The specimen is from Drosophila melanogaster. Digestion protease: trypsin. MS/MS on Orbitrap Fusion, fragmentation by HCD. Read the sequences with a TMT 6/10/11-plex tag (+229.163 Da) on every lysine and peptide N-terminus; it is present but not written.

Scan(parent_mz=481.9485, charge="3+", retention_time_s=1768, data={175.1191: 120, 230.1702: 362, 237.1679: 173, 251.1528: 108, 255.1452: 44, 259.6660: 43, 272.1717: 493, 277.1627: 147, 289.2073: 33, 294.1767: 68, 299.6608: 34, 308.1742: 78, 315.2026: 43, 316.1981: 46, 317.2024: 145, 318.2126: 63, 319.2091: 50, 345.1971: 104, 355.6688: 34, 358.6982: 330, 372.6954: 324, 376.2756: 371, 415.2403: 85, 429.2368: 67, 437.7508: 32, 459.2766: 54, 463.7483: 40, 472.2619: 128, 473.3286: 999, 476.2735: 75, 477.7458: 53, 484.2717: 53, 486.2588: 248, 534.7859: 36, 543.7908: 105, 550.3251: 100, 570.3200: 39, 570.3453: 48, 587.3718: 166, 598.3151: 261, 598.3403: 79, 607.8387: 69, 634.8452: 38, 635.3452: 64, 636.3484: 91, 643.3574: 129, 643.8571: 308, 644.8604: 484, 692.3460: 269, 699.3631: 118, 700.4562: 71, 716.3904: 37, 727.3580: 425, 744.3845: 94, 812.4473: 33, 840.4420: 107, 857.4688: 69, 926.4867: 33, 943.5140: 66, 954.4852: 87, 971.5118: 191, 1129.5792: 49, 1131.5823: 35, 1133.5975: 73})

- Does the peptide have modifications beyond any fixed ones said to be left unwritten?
  Nope.

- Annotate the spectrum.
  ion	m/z
y1+	376.2756
y2+	473.3286
y2++	237.1679
y3+	587.3718
y4+	700.4562
y7++	550.3251
b1+	345.1971
b2++	251.1528
b3++	308.1742
b4+	744.3845
b4++	372.6954
b5+	857.4688
b5++	429.2368
b6+	971.5118
b6++	486.2588
b7++	534.7859
y3-NH3+	570.3453
b2-NH3+	484.2717
b3-NH3+	598.3151
b3-NH3++	299.6608
b4-NH3+	727.3580
b5-NH3+	840.4420
b6-NH3+	954.4852
b6-NH3++	477.7458
a1+	317.2024
a4+	716.3904
a6+	943.5140
parent-NH3+++	476.2735
cleaved tag	230.1702

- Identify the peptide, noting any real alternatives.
  DRNELNPK (confidence 99%)

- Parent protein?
  Mitochondrial import inner membrane translocase subunit TIM44 (CG11779-RA, H5V8E8), residues 456 to 463 (shared; other genes: 3).

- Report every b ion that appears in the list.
  b1, b2, b3, b4, b5, b6 and b7.

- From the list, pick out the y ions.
  y1, y2, y3, y4 and y7.

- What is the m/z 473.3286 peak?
  It is y2+ at m/z 473.3286: the last 2 residues (PK), charge 1+.